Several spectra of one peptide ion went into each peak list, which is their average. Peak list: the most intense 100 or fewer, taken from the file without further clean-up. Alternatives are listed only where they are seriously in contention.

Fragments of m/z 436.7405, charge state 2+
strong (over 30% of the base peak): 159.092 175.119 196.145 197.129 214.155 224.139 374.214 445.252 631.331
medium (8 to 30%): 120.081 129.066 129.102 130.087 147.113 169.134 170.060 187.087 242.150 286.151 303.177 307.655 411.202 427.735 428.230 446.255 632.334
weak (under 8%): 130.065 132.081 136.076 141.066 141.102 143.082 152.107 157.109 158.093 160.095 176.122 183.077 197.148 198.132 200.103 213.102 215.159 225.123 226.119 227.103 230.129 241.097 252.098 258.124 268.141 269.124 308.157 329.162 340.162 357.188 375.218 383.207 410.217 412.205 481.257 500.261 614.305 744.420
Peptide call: QIWAAQR (0.99)
Mods: none; Formula: C39H61N13O10; Monoisotopic mass: 871.4664 Da; Matched intensity: 65%
Peak assignments:
| m/z | ion |
|---|---|
| 143.082 | internal AA |
| 157.109 | y1-H2O |
| 158.093 | y1-NH3 |
| 159.092 | immonium W |
| 160.095 | immonium W+i |
| 175.119 | y1 |
| 176.122 | y1+i |
| 200.103 | internal AQ |
| 214.155 | a2 |
| 215.159 | a2+i |
| 224.139 | b2-H2O |
| 225.123 | b2-NH3 |
| 230.129 | internal WA-CO |
| 242.150 | b2 |
| 258.124 | internal WA |
| 286.151 | y2-NH3 |
| 303.177 | y2 |
| 307.655 | y5-NH3^2 |
| 308.157 | y5-NH3^2+i |
| 329.162 | internal WAA |
| 357.188 | y3-NH3 |
| 374.214 | y3 |
| 375.218 | y3+i |
| 410.217 | b3-H2O |
| 411.202 | b3-NH3 |
| 412.205 | b3-NH3+i |
| 427.735 | prec-H2O^2 |
| 428.230 | b3 |
| 445.252 | y4 |
| 446.255 | y4+i |
| 481.257 | b4-H2O |
| 614.305 | y5-NH3 |
| 631.331 | y5 |
| 632.334 | y5+i |
| 744.420 | y6 |

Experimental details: Organism of origin: Escherichia coli. Fragmentation was carried out by HCD.